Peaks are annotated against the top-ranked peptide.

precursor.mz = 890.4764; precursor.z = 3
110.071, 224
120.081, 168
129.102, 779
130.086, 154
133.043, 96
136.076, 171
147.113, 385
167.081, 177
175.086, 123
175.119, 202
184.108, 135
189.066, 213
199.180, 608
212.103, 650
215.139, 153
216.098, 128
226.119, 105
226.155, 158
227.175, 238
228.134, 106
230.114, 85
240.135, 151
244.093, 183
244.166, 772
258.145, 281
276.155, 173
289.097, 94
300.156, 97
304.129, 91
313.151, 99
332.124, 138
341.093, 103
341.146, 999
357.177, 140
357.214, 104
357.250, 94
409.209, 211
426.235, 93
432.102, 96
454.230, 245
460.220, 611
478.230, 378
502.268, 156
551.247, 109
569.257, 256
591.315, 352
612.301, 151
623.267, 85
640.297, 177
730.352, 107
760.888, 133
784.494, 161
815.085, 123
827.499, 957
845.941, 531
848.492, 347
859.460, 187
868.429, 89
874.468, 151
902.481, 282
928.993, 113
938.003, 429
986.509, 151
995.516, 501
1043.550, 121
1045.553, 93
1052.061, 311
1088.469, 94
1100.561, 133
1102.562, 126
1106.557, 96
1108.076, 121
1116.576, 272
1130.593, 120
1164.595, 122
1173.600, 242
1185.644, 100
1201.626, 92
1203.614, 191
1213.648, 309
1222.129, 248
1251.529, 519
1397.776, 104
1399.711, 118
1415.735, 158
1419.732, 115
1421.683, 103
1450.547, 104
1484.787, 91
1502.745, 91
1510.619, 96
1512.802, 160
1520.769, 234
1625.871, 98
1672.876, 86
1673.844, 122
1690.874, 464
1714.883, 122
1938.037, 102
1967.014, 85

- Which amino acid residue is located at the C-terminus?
  Lysine [K].

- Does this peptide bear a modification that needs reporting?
  Yes. Reportable: oxidation on W21.

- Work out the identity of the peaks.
  129.102 -> y1-H2O, 130.086 -> y1-NH3, 147.113 -> y1, 199.180 -> a2, 227.175 -> b2, 258.145 -> y2-H2O, 276.155 -> y2, 300.156 -> int. IDA, 341.146 -> int. PNE, 357.177 -> int. NEI, 454.230 -> int. LPNE, 460.220 -> y3-H2O, 478.230 -> y3, 569.257 -> int. PNEID, 591.315 -> y4, 640.297 -> int. PNEIDA, 760.888 -> y12 2+, 815.085 -> y21 3+, 845.941 -> y14 2+, 874.468 -> y7-H2O, 902.481 -> y15 2+, 928.993 -> y16-H2O 2+, 938.003 -> y16 2+, 986.509 -> y17-H2O 2+, 995.516 -> y17 2+, 1043.550 -> y18-NH3 2+, 1052.061 -> y18 2+, 1108.076 -> y19-NH3 2+, 1116.576 -> y19 2+, 1164.595 -> y20-H2O 2+, 1173.600 -> y20 2+, 1222.129 -> y21 2+, 1419.732 -> y11, 1520.769 -> y12, 1672.876 -> y14-H2O, 1673.844 -> y14-NH3, 1690.874 -> y14

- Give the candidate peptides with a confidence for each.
  ILPNEIDAIGITNQRETTVIW(ox)EK - 0.99